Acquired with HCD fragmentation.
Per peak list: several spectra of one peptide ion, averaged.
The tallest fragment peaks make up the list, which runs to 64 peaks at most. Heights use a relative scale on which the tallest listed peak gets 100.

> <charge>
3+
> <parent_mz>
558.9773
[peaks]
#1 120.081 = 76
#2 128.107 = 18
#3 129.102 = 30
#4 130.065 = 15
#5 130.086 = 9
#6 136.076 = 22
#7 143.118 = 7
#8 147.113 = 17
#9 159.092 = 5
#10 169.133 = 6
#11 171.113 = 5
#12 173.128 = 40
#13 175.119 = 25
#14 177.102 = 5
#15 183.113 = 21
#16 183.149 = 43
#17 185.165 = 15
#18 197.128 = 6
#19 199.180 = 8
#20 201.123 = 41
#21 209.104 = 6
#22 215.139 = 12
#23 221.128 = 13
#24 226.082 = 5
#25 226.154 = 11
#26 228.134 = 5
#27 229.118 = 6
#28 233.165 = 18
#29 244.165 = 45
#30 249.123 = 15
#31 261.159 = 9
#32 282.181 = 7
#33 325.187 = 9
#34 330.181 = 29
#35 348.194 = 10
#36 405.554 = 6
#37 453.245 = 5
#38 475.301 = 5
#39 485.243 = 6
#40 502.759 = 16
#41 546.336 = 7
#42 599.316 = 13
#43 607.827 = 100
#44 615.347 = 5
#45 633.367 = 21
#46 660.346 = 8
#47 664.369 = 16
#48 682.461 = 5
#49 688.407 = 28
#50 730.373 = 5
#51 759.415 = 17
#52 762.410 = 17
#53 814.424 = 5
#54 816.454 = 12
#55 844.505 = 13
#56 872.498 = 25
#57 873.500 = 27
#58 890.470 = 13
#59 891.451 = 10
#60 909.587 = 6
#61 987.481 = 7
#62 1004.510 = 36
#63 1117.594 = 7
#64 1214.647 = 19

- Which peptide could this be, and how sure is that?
  VTFLPINQESAATKR
ID confidence: 99%

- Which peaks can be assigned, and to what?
  immonium F at 120.081, a(2) at 173.128, y(1) at 175.119, b(2)-H2O at 183.113, b(2) at 201.123, TF-CO internal at 221.128, IN internal at 228.134, FL-CO internal at 233.165, TF internal at 249.123, FL internal at 261.159, PIN internal at 325.187, b(3)-H2O at 330.181, b(3) at 348.194, PINQ internal at 453.245, y(4) at 475.301, y(9)++ at 502.759, y(5) at 546.336, y(11)-NH3++ at 599.316, y(11)++ at 607.827, y(6) at 633.367, y(12)++ at 664.369, y(7) at 762.410, y(8) at 890.470, y(9)-NH3 at 987.481, y(9) at 1004.510, y(10) at 1117.594, y(11) at 1214.647